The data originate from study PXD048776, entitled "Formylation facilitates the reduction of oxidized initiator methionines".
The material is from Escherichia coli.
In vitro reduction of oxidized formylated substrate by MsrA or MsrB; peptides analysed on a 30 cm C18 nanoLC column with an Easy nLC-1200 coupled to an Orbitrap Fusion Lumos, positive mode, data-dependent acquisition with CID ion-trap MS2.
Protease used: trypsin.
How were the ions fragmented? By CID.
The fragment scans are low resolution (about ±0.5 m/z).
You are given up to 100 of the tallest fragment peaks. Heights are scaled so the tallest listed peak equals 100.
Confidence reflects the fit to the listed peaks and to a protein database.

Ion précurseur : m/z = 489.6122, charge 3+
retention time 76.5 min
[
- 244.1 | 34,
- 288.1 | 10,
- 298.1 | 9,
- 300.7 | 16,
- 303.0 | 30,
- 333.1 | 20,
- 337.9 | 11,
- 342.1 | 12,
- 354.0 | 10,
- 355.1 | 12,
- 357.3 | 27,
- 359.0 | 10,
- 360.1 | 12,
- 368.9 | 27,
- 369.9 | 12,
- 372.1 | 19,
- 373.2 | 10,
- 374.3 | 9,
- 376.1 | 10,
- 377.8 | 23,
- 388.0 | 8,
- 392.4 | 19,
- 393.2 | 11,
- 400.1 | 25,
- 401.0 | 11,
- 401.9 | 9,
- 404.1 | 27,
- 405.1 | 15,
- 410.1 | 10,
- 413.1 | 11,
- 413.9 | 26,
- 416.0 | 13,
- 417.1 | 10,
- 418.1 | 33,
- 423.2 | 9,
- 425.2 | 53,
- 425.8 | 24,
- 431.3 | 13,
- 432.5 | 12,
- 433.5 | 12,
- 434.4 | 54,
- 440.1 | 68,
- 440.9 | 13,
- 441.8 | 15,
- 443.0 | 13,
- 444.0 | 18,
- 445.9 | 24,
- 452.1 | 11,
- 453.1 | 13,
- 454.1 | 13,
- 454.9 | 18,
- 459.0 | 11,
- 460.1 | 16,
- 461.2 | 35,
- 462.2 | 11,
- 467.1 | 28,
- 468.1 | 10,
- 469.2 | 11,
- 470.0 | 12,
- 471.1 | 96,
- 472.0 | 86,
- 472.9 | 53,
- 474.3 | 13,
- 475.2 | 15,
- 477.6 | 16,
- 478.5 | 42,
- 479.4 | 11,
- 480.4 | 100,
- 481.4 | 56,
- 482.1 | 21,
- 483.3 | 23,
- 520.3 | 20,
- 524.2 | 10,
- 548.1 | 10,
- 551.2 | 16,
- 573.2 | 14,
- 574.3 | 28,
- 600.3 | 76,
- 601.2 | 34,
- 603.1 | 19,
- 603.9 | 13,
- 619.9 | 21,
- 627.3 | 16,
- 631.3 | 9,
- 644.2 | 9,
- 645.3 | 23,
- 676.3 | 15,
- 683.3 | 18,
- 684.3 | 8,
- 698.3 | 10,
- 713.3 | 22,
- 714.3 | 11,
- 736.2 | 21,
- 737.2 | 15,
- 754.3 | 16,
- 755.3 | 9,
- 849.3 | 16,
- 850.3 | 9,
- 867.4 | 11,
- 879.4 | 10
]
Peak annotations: 244.1 is y2; 377.8 is b8^2; 434.4 is b9^2; 520.3 is y10^2; 600.3 is y5; 601.2 is y5 M+1; 619.9 is y12^2; 683.3 is b7; 684.3 is b7 M+1; 713.3 is y6; 714.3 is y6 M+1; 754.3 is b8; 755.3 is b8 M+1; 867.4 is b9
Interpretation: EVAQAAIALIDQPK, 99%
PTMs: none
Calculated monoisotopic mass: 1465.8140 Da
Mass error: +0.5 ppm
Explained intensity: 17%
Backbone bonds with an ion: 6 of 13
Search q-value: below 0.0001
Species: Escherichia coli
Measured neutral mass: 1465.815 Da